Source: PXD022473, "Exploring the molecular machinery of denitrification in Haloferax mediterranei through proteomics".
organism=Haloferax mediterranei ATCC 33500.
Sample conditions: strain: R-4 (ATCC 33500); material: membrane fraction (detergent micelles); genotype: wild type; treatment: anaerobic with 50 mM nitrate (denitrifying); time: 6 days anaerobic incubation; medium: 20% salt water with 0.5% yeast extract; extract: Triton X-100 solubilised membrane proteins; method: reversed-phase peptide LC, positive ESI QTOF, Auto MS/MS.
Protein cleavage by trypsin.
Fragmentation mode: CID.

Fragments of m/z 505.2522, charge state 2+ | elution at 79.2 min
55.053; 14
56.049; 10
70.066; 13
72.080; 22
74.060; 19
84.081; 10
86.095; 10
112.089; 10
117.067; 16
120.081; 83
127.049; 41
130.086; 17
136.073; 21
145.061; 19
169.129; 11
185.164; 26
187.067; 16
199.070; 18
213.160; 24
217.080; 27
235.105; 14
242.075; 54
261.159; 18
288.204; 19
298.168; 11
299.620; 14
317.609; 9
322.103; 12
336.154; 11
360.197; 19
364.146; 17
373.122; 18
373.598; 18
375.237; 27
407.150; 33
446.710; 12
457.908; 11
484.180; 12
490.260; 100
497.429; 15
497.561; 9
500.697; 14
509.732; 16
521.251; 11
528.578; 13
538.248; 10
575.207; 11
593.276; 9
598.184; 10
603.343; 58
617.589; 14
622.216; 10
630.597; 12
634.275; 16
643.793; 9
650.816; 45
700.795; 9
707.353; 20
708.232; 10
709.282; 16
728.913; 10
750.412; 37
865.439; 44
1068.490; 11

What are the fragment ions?
- y2 +LR, 288.204
- y3 +S, 375.237
- y4 +D, 490.260
- y5 +L, 603.343
- y6 +F, 750.412
- y7 +D, 865.439
- b1 +(carb)-T, 145.061
- b3 +DF, 407.150
- b2-H2O, 242.075
- a1, 117.067
- immonium T, 74.060
- immonium L/I, 86.095
- immonium F, 120.081

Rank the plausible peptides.
(carb)-TDFLDSLR
Probability correct: 90%
Also possible: none close